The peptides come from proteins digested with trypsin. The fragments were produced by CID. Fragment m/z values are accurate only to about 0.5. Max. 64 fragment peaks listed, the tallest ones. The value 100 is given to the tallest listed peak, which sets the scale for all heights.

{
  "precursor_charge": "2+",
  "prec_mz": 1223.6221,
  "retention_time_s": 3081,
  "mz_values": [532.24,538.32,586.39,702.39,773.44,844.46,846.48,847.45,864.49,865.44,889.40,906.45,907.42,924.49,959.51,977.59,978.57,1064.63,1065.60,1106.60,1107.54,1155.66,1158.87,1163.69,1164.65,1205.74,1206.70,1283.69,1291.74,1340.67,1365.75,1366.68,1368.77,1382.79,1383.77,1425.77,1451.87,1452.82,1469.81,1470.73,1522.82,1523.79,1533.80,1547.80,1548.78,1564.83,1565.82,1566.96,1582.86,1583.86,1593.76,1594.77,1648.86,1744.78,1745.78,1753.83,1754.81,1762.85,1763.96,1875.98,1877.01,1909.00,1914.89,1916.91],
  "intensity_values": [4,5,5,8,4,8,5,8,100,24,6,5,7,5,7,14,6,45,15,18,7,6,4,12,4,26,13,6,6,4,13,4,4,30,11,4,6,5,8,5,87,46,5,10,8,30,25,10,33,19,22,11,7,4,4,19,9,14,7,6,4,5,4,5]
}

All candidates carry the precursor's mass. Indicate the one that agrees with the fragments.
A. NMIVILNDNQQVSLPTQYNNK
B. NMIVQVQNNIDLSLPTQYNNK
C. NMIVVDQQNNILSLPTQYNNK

Select A (NMIVILNDNQQVSLPTQYNNK). Compare the matched b and y ions: 16 for A, 9 for B and 9 for C.

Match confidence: 0.99
Assignments: y4 at 538.32, y7 at 864.49, y8 at 977.59, y9 at 1064.63, y10 at 1163.69, y11 at 1291.74, y13 at 1533.80, y14 at 1648.86, y15 at 1762.85, y16 at 1875.98, b10 at 1155.66, b11 at 1283.69, b12 at 1382.79, b13 at 1469.81, b14 at 1582.86, b17 at 1909.00, y7-H2O at 846.48, y7-NH3 at 847.45, y8-H2O at 959.51, b12-NH3 at 1365.75, b13-H2O at 1451.87, b14-H2O at 1564.83, y7 iso1 at 865.44, y8 iso1 at 978.57, y9 iso1 at 1065.60, y10 iso1 at 1164.65, b12-NH3 iso1 at 1366.68, b12 iso1 at 1383.77, b13 iso1 at 1470.73, b14 iso1 at 1583.86, y16 iso1 at 1877.01